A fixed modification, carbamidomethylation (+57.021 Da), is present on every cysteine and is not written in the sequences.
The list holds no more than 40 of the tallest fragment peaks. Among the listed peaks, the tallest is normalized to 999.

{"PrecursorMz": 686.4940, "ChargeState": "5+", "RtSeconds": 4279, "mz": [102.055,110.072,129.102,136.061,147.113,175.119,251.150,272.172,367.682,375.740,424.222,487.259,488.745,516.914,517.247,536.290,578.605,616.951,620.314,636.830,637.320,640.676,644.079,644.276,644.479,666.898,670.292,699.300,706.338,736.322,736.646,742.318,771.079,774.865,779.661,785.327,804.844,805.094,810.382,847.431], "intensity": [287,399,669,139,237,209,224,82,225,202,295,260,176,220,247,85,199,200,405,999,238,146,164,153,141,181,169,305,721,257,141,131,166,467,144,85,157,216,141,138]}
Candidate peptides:
#1 LHRIET(+79.97)DEEESCDNAHGDANQPARDSQPR with an M+1 precursor (confidence 0.75)
#2 LHRIETDEEES(+79.97)CDNAHGDANQPARDSQPR with an M+1 precursor (confidence 0.20)
The peaks do not settle the modification site.
From protein: Remodeling and spacing factor 1 (RSF1, Q96T23)
Location: 1300-1328
Protein's organism: Homo sapiens
Measured neutral mass: 3427.434 Da (M+1 peak)
Labelled peaks, taking the likeliest candidate: [(102.06, "E immonium"), (110.07, "H immonium"), (175.12, "y1"), (251.15, "b2"), (272.17, "y2"), (424.22, "b7-H3PO4(2+)"), (487.26, "y4"), (488.75, "b8-H3PO4(2+)"), (516.91, "y14(3+)"), (517.25, "y14(3+)+i"), (536.29, "internal-HRIE"), (578.61, "y16(3+)"), (616.95, "y17(3+)"), (620.31, "y11(2+)"), (670.29, "y18(3+)"), (699.30, "y19(3+)"), (706.34, "y13(2+)"), (742.32, "y20(3+)"), (774.87, "y14(2+)"), (785.33, "y21(3+)"), (810.38, "y15(2+)"), (847.43, "b7-H3PO4")]

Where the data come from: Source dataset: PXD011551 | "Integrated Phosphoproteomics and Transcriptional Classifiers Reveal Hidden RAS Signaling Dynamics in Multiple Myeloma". This sample is of Homo sapiens origin. Experimental condition: health: multiple myeloma; strain: AMO-1; extract: phosphopeptide enrichment (Fe3+-IMAC). Protease used: trypsin. Instrument and fragmentation method: Q Exactive Plus, HCD.